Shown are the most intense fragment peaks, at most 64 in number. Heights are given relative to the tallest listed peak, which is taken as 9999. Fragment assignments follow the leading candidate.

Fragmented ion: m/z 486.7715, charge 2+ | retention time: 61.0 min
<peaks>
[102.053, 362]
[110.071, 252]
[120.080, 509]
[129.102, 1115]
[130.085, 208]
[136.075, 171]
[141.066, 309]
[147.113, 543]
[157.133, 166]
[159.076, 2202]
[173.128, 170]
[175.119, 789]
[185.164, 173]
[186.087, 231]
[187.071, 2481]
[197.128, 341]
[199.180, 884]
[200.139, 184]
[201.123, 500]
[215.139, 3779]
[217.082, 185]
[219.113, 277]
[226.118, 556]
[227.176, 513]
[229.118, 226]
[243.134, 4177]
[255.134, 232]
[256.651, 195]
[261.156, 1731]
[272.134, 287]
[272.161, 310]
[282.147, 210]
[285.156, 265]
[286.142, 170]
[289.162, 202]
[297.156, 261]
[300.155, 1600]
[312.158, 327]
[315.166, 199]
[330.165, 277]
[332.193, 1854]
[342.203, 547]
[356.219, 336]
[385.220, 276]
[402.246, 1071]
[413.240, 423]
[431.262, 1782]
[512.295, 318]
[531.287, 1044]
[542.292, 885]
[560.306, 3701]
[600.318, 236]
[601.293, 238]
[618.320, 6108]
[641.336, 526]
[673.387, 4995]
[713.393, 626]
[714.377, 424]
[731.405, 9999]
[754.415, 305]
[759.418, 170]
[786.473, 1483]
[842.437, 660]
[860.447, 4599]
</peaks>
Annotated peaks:
- 147.113: y1 +K
- 261.156: y2 +N
- 332.193: y3 +A
- 431.262: y4 +V
- 560.306: y5 +E
- 673.387: y6 +L
- 786.473: y7 +L
- 187.071: b2 +DA
- 300.155: b3 +L
- 413.240: b4 +L
- 129.102: y1-H2O
- 130.085: y1-NH3
- 315.166: y3-NH3
- 282.147: b3-H2O
- 159.076: a2
- 272.161: a3
- 285.156: internal-VAN
- 342.203: internal-LEV
- 356.219: internal-LLE
Top candidate: DALLEVANK
Confidence in the match: firm
Error: -0.3 ppm
Share of listed intensity explained: 37%
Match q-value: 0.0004
Order taken from the database: D1-A2

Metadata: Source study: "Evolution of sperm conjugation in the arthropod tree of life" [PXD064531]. Sample conditions: organism: Lepyronia quadrangularis; material: spermatostyles (pooled from several males); extract: SDS-PAGE gel slice, in-gel tryptic digest; fraction: gel slice 1. Digestion enzyme: trypsin. Which instrument? Orbitrap Fusion Lumos.